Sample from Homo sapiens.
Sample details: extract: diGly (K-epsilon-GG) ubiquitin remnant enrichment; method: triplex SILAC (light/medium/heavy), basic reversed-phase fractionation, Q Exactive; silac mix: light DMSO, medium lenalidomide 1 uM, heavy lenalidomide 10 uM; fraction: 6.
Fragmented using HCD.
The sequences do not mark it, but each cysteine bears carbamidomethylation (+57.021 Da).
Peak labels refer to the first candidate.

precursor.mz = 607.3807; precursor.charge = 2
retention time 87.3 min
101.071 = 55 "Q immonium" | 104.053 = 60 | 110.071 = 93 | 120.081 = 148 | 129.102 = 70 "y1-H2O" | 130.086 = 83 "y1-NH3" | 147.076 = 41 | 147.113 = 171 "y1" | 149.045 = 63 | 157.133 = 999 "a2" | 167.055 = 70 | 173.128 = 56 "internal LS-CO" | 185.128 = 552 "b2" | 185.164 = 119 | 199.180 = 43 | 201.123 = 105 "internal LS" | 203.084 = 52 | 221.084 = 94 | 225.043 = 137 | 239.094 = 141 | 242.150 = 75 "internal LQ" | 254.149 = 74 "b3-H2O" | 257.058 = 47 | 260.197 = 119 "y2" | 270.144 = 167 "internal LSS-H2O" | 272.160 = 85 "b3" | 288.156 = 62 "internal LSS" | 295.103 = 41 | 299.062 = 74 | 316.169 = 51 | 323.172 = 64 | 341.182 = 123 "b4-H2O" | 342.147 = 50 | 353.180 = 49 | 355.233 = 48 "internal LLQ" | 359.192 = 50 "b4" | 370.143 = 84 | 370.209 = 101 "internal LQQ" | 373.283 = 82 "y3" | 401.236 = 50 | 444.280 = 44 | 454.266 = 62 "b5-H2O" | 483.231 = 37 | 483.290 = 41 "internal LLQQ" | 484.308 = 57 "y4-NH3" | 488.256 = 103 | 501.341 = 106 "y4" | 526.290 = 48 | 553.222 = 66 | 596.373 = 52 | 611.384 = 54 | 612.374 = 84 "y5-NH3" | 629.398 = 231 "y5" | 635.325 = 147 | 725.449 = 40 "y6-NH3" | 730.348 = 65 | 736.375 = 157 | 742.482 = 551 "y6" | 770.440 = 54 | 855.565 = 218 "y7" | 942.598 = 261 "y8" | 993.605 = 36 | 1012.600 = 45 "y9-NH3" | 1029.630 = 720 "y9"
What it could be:
1. ALSSLLQQLLK (confidence 0.99)
PTMs: none; Chemical formula: C55H100N14O16; Theoretical neutral mass: 1212.7442 Da; Intensity explained: 69%; Protein match: E3 ubiquitin-protein ligase LRSAM1 (LRSAM1, Q6UWE0); Residues: 510-520; Order not shown by the fragments: A1-L2